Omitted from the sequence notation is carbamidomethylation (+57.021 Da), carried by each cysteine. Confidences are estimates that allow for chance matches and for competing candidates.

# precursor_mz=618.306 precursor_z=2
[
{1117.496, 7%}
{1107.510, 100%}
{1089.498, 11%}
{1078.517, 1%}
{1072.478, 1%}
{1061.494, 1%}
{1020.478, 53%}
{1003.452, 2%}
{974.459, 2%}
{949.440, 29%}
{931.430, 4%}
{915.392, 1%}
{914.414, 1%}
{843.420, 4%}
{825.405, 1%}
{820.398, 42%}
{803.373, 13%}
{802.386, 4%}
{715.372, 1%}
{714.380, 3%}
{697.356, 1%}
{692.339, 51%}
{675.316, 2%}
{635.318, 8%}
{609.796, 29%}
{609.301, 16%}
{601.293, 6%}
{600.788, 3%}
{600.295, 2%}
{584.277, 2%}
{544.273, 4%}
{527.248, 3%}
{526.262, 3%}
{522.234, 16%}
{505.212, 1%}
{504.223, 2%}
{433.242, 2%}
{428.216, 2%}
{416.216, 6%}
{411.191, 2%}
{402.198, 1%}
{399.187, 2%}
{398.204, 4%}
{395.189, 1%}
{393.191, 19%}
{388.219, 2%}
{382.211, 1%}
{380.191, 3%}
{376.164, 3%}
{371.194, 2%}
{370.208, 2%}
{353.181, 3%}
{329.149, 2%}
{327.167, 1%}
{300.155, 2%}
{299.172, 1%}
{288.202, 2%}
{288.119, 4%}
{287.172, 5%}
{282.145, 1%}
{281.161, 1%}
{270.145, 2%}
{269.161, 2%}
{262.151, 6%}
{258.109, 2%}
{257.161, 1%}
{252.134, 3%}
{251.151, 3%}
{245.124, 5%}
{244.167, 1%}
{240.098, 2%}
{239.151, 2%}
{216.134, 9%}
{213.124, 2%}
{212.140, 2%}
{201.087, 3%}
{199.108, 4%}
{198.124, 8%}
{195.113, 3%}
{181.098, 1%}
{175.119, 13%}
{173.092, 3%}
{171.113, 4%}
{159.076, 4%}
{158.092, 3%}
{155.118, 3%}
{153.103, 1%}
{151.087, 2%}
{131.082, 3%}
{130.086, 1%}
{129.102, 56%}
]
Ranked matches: {"KSAEQGLEMSR": "very strong"}
Mods: none
Calculated mass: 1234.5976 Da
Bonds covered: 10 of 10
Source protein: Lactase-like protein (LCTL, Q6UWM7)
Protein positions: 310-320
Organism: Homo sapiens
Fragment matches:
internal-SA-CO	131.082
y1-NH3	158.092
internal-SA	159.076
internal-GL	171.113
internal-AE-CO	173.092
y1	175.119
b2-H2O	198.124
b2-NH3	199.108
internal-AE	201.087
b2	216.134
internal-EQ-H2O	240.098
y2-NH3	245.124
internal-EQ	258.109
y2	262.151
b3-H2O	269.161
b3-NH3	270.145
internal-GLE-H2O	282.145
b3	287.172
internal-SAE	288.119
internal-QGL	299.172
internal-GLE	300.155
y3-NH3	376.164
a4	388.219
y3	393.191
b4-H2O	398.204
b4-NH3	399.187
b4	416.216
internal-EQGL	428.216
y4-H2O	504.223
y4-NH3	505.212
y4	522.234
b5-H2O	526.262
b5-NH3	527.248
b5	544.273
b6	601.293
p-H2O++	609.301
p-NH3++	609.796
y5	635.318
y6-NH3	675.316
y6	692.339
b7-NH3	697.356
b7	714.380
y7-H2O	802.386
y7-NH3	803.373
y7	820.398
b8-H2O	825.405
b8	843.420
y8-H2O	931.430
y8	949.440
b9	974.459
y9-NH3	1003.452
y9	1020.478
b10	1061.494
y10-H2O	1089.498
y10	1107.510

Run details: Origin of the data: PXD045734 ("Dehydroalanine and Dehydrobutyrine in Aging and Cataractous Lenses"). Sampled organism(s): Homo sapiens. Sample conditions: material: lens fiber cells; extract: urea-insoluble fraction. Digest: trypsin. MS instrument: Q Exactive | fragmentation: HCD.